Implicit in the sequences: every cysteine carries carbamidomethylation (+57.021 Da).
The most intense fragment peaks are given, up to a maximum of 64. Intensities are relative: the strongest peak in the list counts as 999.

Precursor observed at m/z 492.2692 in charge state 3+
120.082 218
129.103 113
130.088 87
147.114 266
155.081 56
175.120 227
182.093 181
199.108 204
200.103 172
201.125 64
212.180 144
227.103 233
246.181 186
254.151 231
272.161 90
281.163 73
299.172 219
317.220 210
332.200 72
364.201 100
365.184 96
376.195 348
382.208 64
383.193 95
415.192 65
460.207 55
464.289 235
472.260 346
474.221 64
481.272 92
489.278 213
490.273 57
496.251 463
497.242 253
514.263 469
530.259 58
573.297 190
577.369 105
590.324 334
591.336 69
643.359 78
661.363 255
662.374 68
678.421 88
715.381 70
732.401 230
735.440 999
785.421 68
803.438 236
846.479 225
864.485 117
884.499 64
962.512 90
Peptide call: QAVTNPEGTLFAVK (0.99)
Modifications: none
Chemical formula: C66H107N17O21
Mass error: +2.0 ppm
Intensity explained: 62%
Protein's organism: Brucella abortus
Stretches of unproven order: Q1-A2, T4-N5
Peak annotations:
120.082 218 imm F
129.103 113 y1-H2O
130.088 87 y1-NH3
147.114 266 y1
155.081 56 ?
175.120 227 ?
182.093 181 b2-H2O
199.108 204 internal-PE-CO
200.103 172 b2
201.125 64 internal-VT
212.180 144 ?
227.103 233 internal-PE
246.181 186 y2
254.151 231 internal-AVT-H2O
272.161 90 internal-AVT
281.163 73 b3-H2O
299.172 219 b3
317.220 210 y3
332.200 72 internal-LFA
364.201 100 ?
365.184 96 ?
376.195 348 ?
382.208 64 b4-H2O
383.193 95 b4-NH3
415.192 65 ?
460.207 55 ?
464.289 235 y4
472.260 346 ?
474.221 64 ?
481.272 92 y9(2+)
489.278 213 ?
490.273 57 ?
496.251 463 b5-H2O
497.242 253 b5-NH3
514.263 469 b5
530.259 58 ?
573.297 190 ?
577.369 105 y5
590.324 334 ?
591.336 69 ?
643.359 78 ?
661.363 255 ?
662.374 68 ?
678.421 88 y6
715.381 70 ?
732.401 230 ?
735.440 999 y7
785.421 68 ?
803.438 236 ?
846.479 225 y8-H2O
864.485 117 y8
884.499 64 ?
962.512 90 ?
Apparently also in the isolation window: VSDSALVAAATLSNR/3 at m/z 492.27, with 175.120 y1, 376.195 y3, 460.207 b5, 489.278 y4, 590.324 y5, 661.363 y6, 732.401 y7, 803.438 y8

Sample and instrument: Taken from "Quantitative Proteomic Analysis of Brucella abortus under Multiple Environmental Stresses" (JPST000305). Source organism: Brucella abortus. Brucella abortus was exposed for 3 h to seven single stresses (serum, nutrient starvation, acid/heat/salt/osmotic, peroxide/nitric oxide, oxygen deficiency, iron limitation, polymyxin B) and a combined multi-stress, then compared with a control grown in tryptic soy broth. Label-free proteomics quantified the proteome changes, with two biological and two technical replicates per condition. The sample: strain: 104-M; material: cells. The digest was prepared with trypsin. The instrument in this experiment was Q Exactive.